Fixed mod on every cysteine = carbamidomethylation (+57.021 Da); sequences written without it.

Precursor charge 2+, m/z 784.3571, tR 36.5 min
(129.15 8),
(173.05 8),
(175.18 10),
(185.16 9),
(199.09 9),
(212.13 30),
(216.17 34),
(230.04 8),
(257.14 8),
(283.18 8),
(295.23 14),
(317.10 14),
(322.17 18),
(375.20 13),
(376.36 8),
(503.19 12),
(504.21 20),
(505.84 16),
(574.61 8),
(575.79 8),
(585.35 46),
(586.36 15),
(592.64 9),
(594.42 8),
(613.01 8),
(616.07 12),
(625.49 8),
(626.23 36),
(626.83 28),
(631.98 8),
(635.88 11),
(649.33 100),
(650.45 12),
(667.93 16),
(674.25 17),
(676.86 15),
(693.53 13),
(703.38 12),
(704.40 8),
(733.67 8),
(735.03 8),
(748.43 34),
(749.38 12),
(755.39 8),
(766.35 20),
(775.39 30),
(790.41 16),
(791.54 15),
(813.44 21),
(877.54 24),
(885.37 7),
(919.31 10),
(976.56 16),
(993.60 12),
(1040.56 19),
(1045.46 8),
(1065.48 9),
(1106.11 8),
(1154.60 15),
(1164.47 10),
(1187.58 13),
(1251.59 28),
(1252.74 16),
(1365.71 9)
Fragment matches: y(1) (175.18), y(2) (322.17), y(5) (649.33), y(6) (748.43), y(7) (877.54), y(8) (1040.56), y(9) (1154.60), y(10) (1251.59), y(10)^2+ (626.23), y(11)^2+ (676.86), b(2) (216.17), b(3) (317.10), b(2)-NH3 (199.09), b(6)-NH3 (674.25), a(12) (1365.71), precursor-H2O^2+ (775.39), y(5) isotope (650.45), y(6) isotope (749.38), y(10) isotope (1252.74)
Best match: TNTPNYEVPTEM(ox)R
Chance of being right: 99%
Runners-up: none
Modifications: oxidation on M12
Bonds covered: 9 of 12
Order taken from the database: T1-N2, P9-E11

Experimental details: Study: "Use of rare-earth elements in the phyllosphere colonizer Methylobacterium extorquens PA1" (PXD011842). The analysed material came from Methylorubrum extorquens PA1. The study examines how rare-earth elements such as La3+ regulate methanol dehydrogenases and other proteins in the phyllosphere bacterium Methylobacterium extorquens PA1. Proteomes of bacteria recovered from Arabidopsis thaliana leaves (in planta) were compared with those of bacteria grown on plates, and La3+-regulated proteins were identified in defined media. Peptides were produced with trypsin as the protease. Instrument: Orbitrap Fusion, HCD. Fragment tolerance: 0.5 m/z.